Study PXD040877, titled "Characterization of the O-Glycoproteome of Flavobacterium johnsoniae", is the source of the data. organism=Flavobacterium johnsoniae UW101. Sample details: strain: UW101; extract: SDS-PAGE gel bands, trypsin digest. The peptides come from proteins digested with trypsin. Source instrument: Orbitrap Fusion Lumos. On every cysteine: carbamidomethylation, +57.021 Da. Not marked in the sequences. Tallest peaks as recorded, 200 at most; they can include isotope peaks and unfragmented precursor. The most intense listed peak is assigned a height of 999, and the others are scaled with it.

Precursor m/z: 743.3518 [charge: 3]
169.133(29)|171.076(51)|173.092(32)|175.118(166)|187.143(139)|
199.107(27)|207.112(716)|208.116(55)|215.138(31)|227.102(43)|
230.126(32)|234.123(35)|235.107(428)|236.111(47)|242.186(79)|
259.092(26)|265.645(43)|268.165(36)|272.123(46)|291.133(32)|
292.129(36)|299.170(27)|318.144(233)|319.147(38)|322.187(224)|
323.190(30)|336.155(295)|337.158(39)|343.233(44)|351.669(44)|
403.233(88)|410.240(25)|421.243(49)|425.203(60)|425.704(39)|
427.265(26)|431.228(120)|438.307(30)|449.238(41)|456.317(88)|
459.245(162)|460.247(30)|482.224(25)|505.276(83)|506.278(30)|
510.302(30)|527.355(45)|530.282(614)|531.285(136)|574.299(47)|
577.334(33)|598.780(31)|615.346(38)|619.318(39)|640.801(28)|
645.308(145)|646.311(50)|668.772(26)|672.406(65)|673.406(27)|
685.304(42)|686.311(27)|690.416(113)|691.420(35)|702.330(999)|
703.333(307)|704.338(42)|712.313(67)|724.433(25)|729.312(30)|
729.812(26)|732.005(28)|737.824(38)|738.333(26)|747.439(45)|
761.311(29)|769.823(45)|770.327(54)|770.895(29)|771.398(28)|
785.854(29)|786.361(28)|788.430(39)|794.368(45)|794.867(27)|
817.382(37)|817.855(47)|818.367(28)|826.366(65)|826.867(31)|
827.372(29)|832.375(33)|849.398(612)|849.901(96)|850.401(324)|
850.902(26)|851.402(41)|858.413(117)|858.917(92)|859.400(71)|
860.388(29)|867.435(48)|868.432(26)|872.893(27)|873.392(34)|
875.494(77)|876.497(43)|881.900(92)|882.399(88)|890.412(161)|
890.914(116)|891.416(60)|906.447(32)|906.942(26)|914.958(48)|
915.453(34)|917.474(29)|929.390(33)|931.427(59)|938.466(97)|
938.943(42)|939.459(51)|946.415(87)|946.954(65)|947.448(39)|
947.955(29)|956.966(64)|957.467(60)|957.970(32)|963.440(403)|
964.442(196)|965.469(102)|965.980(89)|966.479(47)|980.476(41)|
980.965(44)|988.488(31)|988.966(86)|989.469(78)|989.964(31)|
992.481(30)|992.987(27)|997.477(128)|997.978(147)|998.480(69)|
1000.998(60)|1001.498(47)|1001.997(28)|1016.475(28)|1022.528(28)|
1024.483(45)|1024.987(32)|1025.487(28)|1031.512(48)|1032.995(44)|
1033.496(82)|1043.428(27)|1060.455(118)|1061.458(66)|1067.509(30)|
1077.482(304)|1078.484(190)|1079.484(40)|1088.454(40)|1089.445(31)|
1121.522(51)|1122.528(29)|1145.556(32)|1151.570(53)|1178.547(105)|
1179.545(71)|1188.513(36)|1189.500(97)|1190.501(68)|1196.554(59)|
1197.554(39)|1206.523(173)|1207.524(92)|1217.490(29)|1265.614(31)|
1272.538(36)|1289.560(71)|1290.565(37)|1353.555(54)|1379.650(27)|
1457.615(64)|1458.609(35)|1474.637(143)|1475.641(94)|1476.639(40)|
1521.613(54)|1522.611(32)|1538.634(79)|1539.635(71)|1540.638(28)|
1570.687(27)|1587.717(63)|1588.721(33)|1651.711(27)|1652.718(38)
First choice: YATIKIGQM[Oxidation]ENNFGDAHFR
Confidence in the match: 99%
PTMs: oxidation on M9
Formula: C98H146N28O30S
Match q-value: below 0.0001
Protein match: Porin (Fjoh_1779, A5FJ03)
Precursor neutral mass: 2227.034 Da
Peak identities: y6 (702.330) | a2 (207.112) | y4 (530.282) | y7 (849.398) | b2 (235.107) | y8 (963.440) | y7 iso1 (850.401) | y6 iso1 (703.333) | y9 (1077.482) | b3 (336.155) | b3-H2O (318.144) | y2 (322.187) | y8 iso1 (964.442) | y9 iso1 (1078.484) | y10 (1206.523) | y1 (175.118) | y3 (459.245) | y15++ (890.412) | y17++ iso1 (997.978) | y5 (645.308) | y13-CH4SO (1474.637) | internal TI-CO (187.143) | y4 iso1 (531.285) | y17++ (997.477) | b4-H2O (431.228) | y9-NH3 (1060.455) | y15-CH4SO++ (858.413) | y15++ iso1 (890.914) | b6 (690.416) | y10-NH3 (1189.500) | y13-CH4SO iso1 (1475.641) | y10 iso1 (1207.524) | y15-CH4SO++ iso1 (858.917) | y15-NH3++ (881.900) | internal TIKI (456.317) | y15-NH3++ iso1 (882.399) | y8-NH3 (946.415) | y17-NH3++ (988.966) | y18++ iso1 (1033.496) | internal IK (242.186) | y13 (1538.634) | y17-NH3++ iso1 (989.469) | b8 (875.494) | y11-CH4SO (1289.560) | y13 iso1 (1539.635) | y17++ iso2 (998.480) | y10-NH3 iso1 (1190.501) | y9-NH3 iso1 (1061.458) | y14++ (826.366) | y16++ (946.954) | b6-H2O (672.406) | y14-CH4SO (1587.717) | y15++ iso2 (891.416) | y18-CH4SO++ (1000.998) | y7++ (425.203) | a2 iso1 (208.116) | y13-NH3 (1521.613) | y13++ iso1 (770.327) | y11 (1353.555) | b10 (1151.570) | y5 iso1 (646.311) | a4 (421.243) | y16-CH4SO++ (914.958) | y18-CH4SO++ iso1 (1001.498) | y14-NH3++ (817.855) | b2 iso1 (236.111) | b7 (747.439) | y14-CH4SO++ (794.368) | y18-NH3++ (1024.483) | y13++ (769.823) | y6++ (351.669) | internal TIK (343.233) | y18++ (1032.995) | b8 iso1 (876.497) | y4++ (265.645) | y6-NH3 (685.304) | y6 iso2 (704.338) | y7 iso2 (851.402) | b4 (449.238) | y9 iso2 (1079.484) | y13-CH4SO iso2 (1476.639) | b3 iso1 (337.158) | y7++ iso1 (425.704) | y16++ iso1 (947.448) | b3-H2O iso1 (319.147) | y13-CH4SO++ (737.824) | y14 iso1 (1652.718) | y11-CH4SO iso1 (1290.565) | y10-H2O (1188.513) | b6 iso1 (691.420) | y16-CH4SO++ iso1 (915.453) | b5 (577.334) | y14-CH4SO iso1 (1588.721) | y7-NH3 (832.375) | y18-NH3++ iso1 (1024.987) | y3++ (230.126) | y13-NH3 iso1 (1522.611) | internal AT (173.092) | y17-NH3++ iso2 (989.964) | internal TI (215.138) | b11 (1265.614) | y14++ iso1 (826.867) | y3 iso1 (460.247) | y2 iso1 (323.190) | y13-NH3++ (761.311) | y16++ iso2 (947.955) | y14++ iso2 (827.372) | y18-CH4SO++ iso2 (1001.997) | y18-NH3++ iso2 (1025.487) | b9 (1022.528) | y13 iso2 (1540.638) | y6-NH3 iso1 (686.311) | y14-CH4SO++ iso1 (794.867) | b12 (1379.650) | y14 (1651.711) | b6-H2O iso1 (673.406) | internal IGQ (299.170) | internal KIGQ (427.265) | y11-NH3++ (668.772) | y8++ (482.224)